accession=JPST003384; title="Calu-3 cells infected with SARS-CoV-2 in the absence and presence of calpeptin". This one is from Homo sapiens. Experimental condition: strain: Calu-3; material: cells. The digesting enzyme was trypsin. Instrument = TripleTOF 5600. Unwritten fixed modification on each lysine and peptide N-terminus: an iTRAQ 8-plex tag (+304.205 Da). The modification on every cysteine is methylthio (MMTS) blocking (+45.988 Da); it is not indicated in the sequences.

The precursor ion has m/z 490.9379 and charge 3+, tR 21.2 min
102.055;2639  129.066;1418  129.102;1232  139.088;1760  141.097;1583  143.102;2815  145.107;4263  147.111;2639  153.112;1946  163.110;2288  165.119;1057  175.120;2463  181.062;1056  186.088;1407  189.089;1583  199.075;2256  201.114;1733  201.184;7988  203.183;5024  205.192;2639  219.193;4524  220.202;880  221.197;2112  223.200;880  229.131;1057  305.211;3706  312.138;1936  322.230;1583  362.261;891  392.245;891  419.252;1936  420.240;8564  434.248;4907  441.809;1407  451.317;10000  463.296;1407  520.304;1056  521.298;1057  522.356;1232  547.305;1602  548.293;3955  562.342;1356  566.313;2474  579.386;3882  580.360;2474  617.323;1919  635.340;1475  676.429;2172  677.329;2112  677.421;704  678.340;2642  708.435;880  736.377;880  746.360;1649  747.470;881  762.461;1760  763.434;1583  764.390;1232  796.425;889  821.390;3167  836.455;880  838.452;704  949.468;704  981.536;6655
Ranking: {"ENSEGAGAK": "99%"}
PTMs: only the fixed ones | Formula: C47[13C]14H103N17[15N]2O22 | Calculated mass: 1469.7935 Da | Precursor mass error: -1.1 ppm | Cleavages seen: 7 of 8 | From protein: Prefoldin subunit 2 (PFDN2, Q9UHV9) | Location: 137-145 | Species: Homo sapiens | Precursor neutral mass: 1469.792 Da | Order not shown by the fragments: E4-G5
Assigned peaks:
- immonium E, 102.055
- internal-GAG, 186.088
- tag ion, 305.211
- b1, 434.248
- y1, 451.317
- a2, 520.304
- y2, 522.356
- b2, 548.293
- y3-NH3, 562.342
- y3, 579.386
- b3-H2O, 617.323
- b3, 635.340
- b4-H2O, 746.360
- b5, 821.390
- b7, 949.468